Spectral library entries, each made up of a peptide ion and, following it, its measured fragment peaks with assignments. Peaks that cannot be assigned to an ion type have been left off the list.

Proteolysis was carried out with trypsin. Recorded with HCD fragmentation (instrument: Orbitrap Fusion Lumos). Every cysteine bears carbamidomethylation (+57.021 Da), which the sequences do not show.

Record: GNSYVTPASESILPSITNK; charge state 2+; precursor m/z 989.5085
129.103 6 y1-H2O
136.076 12 Imm-Y
147.113 4 y1
169.098 2 PA internal
172.072 7 b2
201.124 8 VT internal
223.108 6 SY-CO internal
235.145 5 YV-CO internal
241.094 14 b3-H2O
251.103 7 SY internal
259.105 17 b3
261.157 6 y2
263.140 4 YV internal
280.166 2 VTP-H2O internal
298.177 2 VTP internal
332.162 5 SYV-H2O internal
350.172 4 SYV internal
362.205 18 y3
364.188 4 YVT internal
385.173 5 PASE internal
394.174 8 a4
399.226 2 PSIT internal
404.158 18 b4-H2O
405.142 6 b4-NH3
422.169 8 b4
451.222 3 SYVT internal
472.207 4 PASES internal
475.289 4 y4
493.243 8 a5
503.225 7 b5-H2O
504.212 6 b5-NH3
521.237 6 b5
562.322 3 y5
585.290 6 PASESI internal
594.291 4 a6
604.275 10 b6-H2O
605.263 8 b6-NH3
622.285 10 b6
641.364 5 y6-H2O
642.350 6 y6-NH3
659.375 100 y6
678.874 7 y13^2
729.398 6 y14^2
755.430 2 y7-NH3
772.459 29 y7
885.543 5 y8
972.576 11 y9
1101.618 5 y10
1188.650 10 y11
1259.688 5 y12
1338.730 3 y13-H2O
1339.726 4 y13-NH3
1356.741 72 y13
1440.775 2 y14-NH3
1457.788 27 y14
1556.856 6 y15
1557.859 6 y15 iso1
Confidence: high

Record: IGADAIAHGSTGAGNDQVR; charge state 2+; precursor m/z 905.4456
110.072 13 Imm-H
171.113 7 b2
175.119 38 y1
242.151 8 b3
258.109 13 ADA internal
315.131 23 GADA internal
357.178 12 b4
400.220 21 a5
402.247 24 y3
410.205 7 b5-H2O
428.215 42 b5
513.304 8 a6
541.300 11 b6
584.342 6 a7
599.783 23 y12^2
612.339 10 b7
635.302 19 y13^2
688.337 11 y6
691.841 9 y14^2
727.362 20 y15^2
816.397 16 y8
820.392 8 y17^2
848.906 14 y18^2
893.450 6 b10
896.441 23 precursor-H2O^2
917.447 15 y9
1004.480 19 y10
1061.500 100 y11
1198.558 59 y12
1269.596 58 y13
1382.684 6 y14
Confidence: high

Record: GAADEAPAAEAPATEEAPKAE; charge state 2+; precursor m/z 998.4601
129.066 8 b2
200.104 11 b3
240.136 16 APA internal
258.109 14 AAD internal
315.132 23 b4
316.116 28 ADE internal
369.179 14 EAPA internal
387.153 12 AADE internal
426.164 17 b5-H2O
440.216 23 PAAEA internal
444.175 26 b5
444.248 49 y4
487.217 15 a6
497.201 26 b6-H2O
515.212 40 b6
515.286 17 y5
599.272 17 PATEEA internal
665.289 9 b8-H2O
741.365 27 y15^2
741.864 37 y15^2 iso1
754.343 9 b9
773.370 10 y7
954.427 9 b11
1042.512 94 y10
1113.549 37 y11
1242.594 28 y12
1313.630 22 y13
1481.722 100 y15
Confidence: high

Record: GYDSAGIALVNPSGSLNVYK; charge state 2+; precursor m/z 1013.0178
129.103 11 y1-H2O
130.087 5 y1-NH3
136.076 19 Imm-Y
147.113 8 y1
193.098 14 a2
203.067 4 DS internal
216.099 5 SAG internal
221.093 6 b2
228.135 4 LN internal
242.151 7 AGI internal
310.177 17 y2
313.188 4 AGIA internal
329.183 5 SAGI internal
331.126 10 DSAG internal
336.120 12 b3
405.142 4 b4-H2O
409.246 5 y3
423.153 5 b4
466.195 5 a5
476.180 7 b5-H2O
494.190 6 b5
523.217 4 a6
523.290 14 y4
533.201 9 b6-H2O
551.212 15 b6
556.276 8 PSGSLN internal
636.301 11 a7
636.373 7 y5
646.286 11 b7-H2O
664.296 14 b7
707.338 8 a8
717.321 9 b8-H2O
723.406 4 y6
735.334 19 b8
780.427 10 y7
820.421 5 a9
830.407 6 b9-H2O
848.418 11 b9
867.459 8 y8
929.477 5 b10-H2O
947.488 12 b10
964.511 100 y9
1061.534 10 b11
1078.553 76 y10
1177.624 45 y11
1290.707 34 y12
1361.746 53 y13
1474.827 4 y14
1531.852 12 y15
Confidence: high

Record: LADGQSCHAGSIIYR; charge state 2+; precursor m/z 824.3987
101.071 5 Imm-Q
110.072 7 Imm-H
129.066 4 AG internal
136.076 8 Imm-Y
157.134 21 a2
158.093 5 y1-NH3
173.056 7 DG internal
175.120 62 y1
185.129 18 b2
186.088 10 GQ internal
273.120 4 GQS internal
300.157 14 b3
301.115 16 DGQ internal
321.157 15 y2-NH3
338.184 43 y2
357.178 7 b4
372.153 10 ADGQ internal
385.129 4 SCH internal
388.148 6 DGQS internal
434.242 7 y3-NH3
451.268 36 y3
458.755 11 y8^2
468.211 5 b5-NH3
485.237 12 b5
538.770 9 y9^2
554.260 5 b6-H2O
564.352 15 y4
572.270 8 b6
582.287 22 y10^2
637.311 5 y11-H2O^2
637.807 15 y11-NH3^2
646.319 4 y11^2
646.815 5 y11^2 iso1
651.385 14 y5
666.316 12 y12-NH3^2
674.827 87 y12^2
708.406 100 y6
723.335 6 y13-H2O^2
723.829 13 y13-NH3^2
732.340 62 y13^2
758.851 4 y14-H2O^2
759.351 7 y14-NH3^2
767.859 37 y14^2
779.443 97 y7
815.397 26 precursor-H2O^2
815.894 44 precursor-NH3^2
841.365 14 a8
869.359 21 b8
912.404 9 a9
916.501 81 y8
940.396 25 b9
997.415 6 b10
1066.436 5 b11-H2O
1076.532 43 y9
1084.449 9 b11
1145.554 4 y10-H2O
1146.557 5 y10-H2O iso1
1163.564 77 y10
1179.524 7 b12-H2O
1197.532 6 b12
1291.621 9 y11
1310.616 10 b13
1348.650 6 y12
1463.669 7 y13
Confidence: high